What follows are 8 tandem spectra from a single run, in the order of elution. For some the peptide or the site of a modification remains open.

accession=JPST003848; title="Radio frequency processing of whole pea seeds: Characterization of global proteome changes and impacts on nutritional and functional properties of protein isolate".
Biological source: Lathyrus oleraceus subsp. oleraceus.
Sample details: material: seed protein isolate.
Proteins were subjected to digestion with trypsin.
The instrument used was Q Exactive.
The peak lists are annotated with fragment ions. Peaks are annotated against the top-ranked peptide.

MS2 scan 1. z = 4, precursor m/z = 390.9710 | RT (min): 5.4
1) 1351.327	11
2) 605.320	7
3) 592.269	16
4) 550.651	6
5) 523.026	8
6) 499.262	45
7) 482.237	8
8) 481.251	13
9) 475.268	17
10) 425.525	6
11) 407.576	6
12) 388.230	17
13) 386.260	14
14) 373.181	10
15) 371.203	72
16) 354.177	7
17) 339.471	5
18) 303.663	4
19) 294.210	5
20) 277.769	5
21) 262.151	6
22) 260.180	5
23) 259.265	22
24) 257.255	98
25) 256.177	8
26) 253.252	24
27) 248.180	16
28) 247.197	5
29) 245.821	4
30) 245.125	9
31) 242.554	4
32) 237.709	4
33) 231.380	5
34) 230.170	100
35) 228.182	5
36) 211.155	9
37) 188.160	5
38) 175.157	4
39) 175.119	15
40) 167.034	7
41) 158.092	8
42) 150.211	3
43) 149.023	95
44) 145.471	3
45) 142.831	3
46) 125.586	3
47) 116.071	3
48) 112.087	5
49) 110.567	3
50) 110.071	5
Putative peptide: unidentified

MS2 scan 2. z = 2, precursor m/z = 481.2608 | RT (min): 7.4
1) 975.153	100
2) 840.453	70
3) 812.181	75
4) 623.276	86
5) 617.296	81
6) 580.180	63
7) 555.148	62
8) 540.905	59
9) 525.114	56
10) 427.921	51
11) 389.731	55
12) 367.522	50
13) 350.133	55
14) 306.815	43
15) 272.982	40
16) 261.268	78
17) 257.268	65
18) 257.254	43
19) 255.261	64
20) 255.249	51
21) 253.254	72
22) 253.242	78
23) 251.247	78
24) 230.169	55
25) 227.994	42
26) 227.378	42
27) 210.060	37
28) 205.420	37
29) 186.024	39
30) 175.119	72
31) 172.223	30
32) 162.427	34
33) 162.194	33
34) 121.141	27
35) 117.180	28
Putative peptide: none found

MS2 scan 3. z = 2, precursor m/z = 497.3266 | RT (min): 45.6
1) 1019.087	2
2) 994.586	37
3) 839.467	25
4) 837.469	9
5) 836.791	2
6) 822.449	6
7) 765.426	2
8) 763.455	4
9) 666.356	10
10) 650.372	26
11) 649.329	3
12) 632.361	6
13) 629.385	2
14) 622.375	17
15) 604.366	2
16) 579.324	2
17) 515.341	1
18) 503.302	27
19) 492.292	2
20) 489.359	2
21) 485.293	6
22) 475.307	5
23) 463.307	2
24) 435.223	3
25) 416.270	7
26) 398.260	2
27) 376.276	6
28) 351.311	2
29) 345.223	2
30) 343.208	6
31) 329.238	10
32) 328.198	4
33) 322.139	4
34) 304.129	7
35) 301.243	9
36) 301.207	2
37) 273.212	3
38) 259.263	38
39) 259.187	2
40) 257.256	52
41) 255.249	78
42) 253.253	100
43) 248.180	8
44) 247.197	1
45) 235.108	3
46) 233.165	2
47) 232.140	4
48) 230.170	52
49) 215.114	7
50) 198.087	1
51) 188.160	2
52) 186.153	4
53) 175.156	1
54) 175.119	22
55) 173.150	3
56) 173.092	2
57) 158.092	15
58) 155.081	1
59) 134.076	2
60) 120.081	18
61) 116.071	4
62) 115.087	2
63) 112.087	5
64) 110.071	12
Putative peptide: unknown
Some peaks fit a peptide that may have been co-isolated: [TMT6plex]-VSSFLGR/2 at m/z 497.80, with 175.119 (y1+), 232.140 (y2+), 345.223 (y3+), 416.270 (b2+), 492.292 (y4+), 503.302 (b3+), 579.324 (y5+), 650.372 (b4+), 666.356 (y6+), 763.455 (b5+)

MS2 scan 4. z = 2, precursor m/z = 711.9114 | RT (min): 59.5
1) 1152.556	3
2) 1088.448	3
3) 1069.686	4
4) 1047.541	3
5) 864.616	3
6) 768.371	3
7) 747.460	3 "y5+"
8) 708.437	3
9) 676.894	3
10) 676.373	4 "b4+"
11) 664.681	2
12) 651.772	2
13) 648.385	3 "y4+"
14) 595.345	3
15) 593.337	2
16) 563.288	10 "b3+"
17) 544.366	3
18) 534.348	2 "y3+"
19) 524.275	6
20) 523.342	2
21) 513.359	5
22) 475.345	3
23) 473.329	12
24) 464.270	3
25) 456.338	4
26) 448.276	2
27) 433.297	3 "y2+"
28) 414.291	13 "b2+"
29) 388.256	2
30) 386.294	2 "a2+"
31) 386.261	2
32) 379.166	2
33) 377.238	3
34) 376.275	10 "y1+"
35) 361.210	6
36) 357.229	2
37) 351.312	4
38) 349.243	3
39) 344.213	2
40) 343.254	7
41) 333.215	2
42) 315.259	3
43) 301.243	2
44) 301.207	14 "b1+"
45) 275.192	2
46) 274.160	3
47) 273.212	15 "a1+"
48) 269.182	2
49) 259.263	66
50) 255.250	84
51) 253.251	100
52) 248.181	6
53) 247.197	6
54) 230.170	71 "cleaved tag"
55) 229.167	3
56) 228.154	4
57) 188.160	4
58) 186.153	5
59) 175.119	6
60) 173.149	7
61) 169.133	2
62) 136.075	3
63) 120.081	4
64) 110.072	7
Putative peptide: [+229.1629]-ALC[+45.9877]LVNTGK[+229.1629]
P(correct): 90%

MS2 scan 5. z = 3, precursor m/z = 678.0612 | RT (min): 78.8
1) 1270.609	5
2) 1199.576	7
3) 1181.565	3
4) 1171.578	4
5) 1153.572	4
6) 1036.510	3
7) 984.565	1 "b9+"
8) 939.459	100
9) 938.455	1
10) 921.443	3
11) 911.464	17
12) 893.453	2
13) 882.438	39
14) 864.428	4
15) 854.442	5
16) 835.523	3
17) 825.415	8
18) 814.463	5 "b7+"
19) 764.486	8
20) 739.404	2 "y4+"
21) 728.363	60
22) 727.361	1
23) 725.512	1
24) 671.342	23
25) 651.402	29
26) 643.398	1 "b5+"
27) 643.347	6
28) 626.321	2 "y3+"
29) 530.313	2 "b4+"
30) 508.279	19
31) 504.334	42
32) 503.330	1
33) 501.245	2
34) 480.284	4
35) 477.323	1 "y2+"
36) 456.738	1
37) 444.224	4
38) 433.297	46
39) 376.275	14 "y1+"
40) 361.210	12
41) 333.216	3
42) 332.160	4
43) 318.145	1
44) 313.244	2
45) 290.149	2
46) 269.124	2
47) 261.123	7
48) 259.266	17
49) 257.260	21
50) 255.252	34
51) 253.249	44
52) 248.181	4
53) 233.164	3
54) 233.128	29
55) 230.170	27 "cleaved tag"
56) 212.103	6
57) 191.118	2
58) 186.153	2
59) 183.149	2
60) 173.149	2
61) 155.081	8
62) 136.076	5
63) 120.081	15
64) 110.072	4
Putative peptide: [+229.1629]-AAGTLGNIGPIVIC[+45.9877]TK[+229.1629]
P(correct): 70%
Could also be: anything else (30%)
Likely co-fragmented peptide: [TMT6plex]-MFYGPGGPYALFAGK[TMT6plex]/3 at m/z 678.70, with 433.297 (y2+), 504.334 (y3+), 508.279 (b2+), 651.402 (y4+), 671.342 (b3+), 728.363 (b4+), 764.486 (y5+), 825.415 (b5+), 835.523 (y6+), 882.438 (b6+), 939.459 (b7+), 1036.510 (b8+), 1199.576 (b9+), 1270.609 (b10+)

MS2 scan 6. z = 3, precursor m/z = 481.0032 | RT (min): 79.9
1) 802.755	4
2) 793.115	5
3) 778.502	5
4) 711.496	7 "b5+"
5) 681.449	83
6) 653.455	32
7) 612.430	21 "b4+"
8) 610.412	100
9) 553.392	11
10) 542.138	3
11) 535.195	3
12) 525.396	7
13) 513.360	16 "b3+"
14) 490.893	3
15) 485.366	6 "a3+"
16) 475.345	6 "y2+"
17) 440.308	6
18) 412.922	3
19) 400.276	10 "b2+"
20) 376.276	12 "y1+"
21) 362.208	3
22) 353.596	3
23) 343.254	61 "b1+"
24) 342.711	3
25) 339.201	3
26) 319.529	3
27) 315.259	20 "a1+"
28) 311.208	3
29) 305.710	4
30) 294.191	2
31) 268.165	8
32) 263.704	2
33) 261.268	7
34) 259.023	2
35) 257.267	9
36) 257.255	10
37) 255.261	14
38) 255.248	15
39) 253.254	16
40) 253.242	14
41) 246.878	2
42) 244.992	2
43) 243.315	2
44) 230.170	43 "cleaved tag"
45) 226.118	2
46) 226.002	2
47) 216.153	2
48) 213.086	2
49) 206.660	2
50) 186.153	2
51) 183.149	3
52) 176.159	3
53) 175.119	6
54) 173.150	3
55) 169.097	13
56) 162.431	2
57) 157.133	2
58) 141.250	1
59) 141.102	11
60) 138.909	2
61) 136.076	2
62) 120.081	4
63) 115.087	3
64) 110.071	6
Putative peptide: [TMT6plex]-LGLVVLAAVK[TMT6plex]
P(correct): 80%
Could also be: anything else (20%)

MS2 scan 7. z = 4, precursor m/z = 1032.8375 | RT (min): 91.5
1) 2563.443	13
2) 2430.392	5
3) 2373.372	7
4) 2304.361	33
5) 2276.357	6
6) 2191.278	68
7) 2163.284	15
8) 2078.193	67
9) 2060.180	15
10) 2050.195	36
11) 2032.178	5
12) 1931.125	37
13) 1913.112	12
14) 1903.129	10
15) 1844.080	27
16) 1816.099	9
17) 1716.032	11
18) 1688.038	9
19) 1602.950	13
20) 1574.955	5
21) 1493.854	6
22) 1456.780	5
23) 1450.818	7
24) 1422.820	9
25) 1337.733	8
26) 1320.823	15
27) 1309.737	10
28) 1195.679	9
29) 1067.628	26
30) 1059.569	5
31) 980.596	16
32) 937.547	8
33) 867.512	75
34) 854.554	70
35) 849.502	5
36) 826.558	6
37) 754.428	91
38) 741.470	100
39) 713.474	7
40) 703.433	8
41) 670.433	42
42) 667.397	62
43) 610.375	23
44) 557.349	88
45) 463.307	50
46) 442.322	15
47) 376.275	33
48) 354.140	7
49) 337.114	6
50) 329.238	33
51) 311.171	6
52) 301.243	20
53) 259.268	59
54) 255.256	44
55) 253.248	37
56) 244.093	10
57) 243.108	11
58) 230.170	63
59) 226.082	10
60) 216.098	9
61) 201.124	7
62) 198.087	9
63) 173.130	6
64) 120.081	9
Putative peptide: no confident match

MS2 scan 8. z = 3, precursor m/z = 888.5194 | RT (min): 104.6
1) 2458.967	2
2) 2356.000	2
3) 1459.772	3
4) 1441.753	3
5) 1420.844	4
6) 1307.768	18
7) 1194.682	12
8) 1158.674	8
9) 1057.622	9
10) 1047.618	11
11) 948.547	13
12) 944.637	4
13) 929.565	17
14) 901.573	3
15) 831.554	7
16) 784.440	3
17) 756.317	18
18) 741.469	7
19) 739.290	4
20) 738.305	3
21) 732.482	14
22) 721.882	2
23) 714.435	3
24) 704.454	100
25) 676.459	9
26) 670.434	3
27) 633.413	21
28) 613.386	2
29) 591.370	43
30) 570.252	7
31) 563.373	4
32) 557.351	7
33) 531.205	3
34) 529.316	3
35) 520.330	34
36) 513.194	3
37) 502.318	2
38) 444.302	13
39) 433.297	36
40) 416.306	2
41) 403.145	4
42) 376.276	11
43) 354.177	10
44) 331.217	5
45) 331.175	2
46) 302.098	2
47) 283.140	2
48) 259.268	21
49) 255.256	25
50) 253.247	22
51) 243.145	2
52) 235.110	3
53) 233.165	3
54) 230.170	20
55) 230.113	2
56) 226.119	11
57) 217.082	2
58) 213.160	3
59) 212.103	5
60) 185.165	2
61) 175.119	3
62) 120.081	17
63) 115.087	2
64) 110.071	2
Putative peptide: unidentified